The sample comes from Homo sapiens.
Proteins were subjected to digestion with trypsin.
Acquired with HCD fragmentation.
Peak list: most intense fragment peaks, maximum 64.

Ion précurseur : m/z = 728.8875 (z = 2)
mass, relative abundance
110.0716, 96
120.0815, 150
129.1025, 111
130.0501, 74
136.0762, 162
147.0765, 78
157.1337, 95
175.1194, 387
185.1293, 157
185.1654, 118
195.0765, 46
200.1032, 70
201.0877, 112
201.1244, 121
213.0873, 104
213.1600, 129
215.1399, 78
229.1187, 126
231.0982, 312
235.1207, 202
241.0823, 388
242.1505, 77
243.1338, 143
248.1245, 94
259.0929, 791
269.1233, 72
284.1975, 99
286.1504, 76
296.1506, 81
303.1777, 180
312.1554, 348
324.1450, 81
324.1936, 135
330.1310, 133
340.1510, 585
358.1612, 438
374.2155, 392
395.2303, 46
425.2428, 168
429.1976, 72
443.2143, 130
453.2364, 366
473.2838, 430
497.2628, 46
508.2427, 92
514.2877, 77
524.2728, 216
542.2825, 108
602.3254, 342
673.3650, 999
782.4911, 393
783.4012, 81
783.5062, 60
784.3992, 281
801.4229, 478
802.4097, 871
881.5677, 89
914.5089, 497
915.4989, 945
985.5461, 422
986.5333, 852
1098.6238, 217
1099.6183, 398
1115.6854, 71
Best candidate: EEVLALQAEVAQR at M+1
Assignment confidence: tentative
Also possible: EEVLALQ[Deamidated]AEVAQR, speculative
Either deamidation, or the instrument picked a heavier isotope.
From protein: Adenylyltransferase and sulfurtransferase MOCS3 (MOCS3, O95396) | Organism: Homo sapiens
Fragment matches for the first candidate:
y1	175.1194
y2	303.1777
y3	374.2155
y4	473.2838
y5	602.3254
y6	673.3650
y7	801.4229
y8	914.5089
y9	985.5461
y10	1098.6238
b2	259.0929
b3	358.1612
b5	542.2825
y2-17	286.1504
y7-17	784.3992
b2-18	241.0823
b3-18	340.1510
b4-18	453.2364
b5-18	524.2728
a2	231.0982
a5	514.2877
internal LA-28	157.1337
internal LA	185.1293
internal VL-28	185.1654
internal QA	200.1032
internal AE	201.0877
internal EV-28	201.1244
internal VL	213.1600
internal EV	229.1187
internal LQ	242.1505
internal VLA	284.1975
y10 13C	1099.6183